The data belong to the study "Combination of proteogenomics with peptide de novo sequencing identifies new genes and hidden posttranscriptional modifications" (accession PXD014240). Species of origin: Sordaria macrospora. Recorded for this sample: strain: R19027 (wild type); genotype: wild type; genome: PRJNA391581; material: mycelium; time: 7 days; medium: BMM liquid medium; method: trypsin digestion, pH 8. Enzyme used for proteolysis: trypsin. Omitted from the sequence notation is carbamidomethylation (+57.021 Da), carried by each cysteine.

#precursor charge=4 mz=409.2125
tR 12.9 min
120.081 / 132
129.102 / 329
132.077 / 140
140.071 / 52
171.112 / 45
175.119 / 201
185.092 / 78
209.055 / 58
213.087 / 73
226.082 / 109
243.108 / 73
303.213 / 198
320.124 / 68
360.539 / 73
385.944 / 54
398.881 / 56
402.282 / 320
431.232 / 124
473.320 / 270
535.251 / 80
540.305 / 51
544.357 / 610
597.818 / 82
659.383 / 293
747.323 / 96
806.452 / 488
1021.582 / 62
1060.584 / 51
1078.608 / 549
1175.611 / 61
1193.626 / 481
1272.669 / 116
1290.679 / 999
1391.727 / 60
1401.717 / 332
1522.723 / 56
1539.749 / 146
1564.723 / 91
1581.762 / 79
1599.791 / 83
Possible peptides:
  NQTPDGSKFDAAVKR [99%]
Modified residues: none; Chemical formula: C69H112N22O24; Protein match: Amine oxidase domain-containing protein (SMACR_03182, A0A8S9A187); Residues: 198-212; Precursor neutral mass: 1632.821 Da
Fragment assignments: immonium F at 120.08 | int. AV at 171.11 | y1 at 175.12 | int. PD-28 at 185.09 | int. PD at 213.09 | b2-17 at 226.08 | b2 at 243.11 | y2 at 303.21 | y3 at 402.28 | y4 at 473.32 | y5 at 544.36 | y6 at 659.38 | y7 at 806.45 | y9 at 1021.58 | y10-18 at 1060.58 | y10 at 1078.61 | y11-18 at 1175.61 | y11 at 1193.63 | y12-18 at 1272.67 | y12 at 1290.68 | y13 at 1391.73